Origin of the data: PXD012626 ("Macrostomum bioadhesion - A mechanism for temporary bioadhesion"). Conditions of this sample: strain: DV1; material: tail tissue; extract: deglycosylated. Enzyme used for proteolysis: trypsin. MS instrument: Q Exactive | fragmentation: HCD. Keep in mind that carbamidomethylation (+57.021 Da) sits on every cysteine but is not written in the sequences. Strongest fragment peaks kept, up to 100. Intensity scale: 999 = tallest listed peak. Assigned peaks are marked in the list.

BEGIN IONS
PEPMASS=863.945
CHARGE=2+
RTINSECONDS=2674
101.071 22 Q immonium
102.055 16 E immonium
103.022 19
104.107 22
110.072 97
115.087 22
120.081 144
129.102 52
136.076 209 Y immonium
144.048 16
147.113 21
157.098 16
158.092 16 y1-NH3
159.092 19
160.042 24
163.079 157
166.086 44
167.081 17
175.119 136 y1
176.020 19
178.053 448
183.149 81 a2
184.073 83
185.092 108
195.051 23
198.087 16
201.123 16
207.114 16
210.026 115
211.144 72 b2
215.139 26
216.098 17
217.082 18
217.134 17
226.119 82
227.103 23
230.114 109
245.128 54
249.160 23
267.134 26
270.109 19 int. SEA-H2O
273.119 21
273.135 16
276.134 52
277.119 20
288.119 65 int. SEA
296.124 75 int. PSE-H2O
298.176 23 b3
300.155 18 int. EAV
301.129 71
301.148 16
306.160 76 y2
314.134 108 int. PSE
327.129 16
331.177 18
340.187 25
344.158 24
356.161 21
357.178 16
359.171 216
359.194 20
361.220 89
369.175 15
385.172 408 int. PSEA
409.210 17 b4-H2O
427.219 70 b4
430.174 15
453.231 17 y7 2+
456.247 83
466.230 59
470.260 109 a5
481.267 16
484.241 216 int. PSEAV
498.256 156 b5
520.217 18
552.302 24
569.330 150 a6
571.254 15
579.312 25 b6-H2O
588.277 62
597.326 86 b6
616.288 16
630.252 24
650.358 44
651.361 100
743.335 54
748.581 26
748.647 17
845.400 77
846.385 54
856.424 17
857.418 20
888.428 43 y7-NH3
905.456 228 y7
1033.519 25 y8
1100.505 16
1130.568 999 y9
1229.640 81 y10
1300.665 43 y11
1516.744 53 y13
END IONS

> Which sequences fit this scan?
LPSEAVPQPPLYEMR
Probability correct: 0.99

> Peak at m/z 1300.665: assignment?
The annotation at m/z 1300.665 is y11, which stands for the last 11 residues (AVPQPPLYEMR), charge 1+.

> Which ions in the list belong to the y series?
y1, y2, y7, y8, y9, y10, y11 and y13.

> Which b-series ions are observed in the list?
b2, b3, b4, b5 and b6.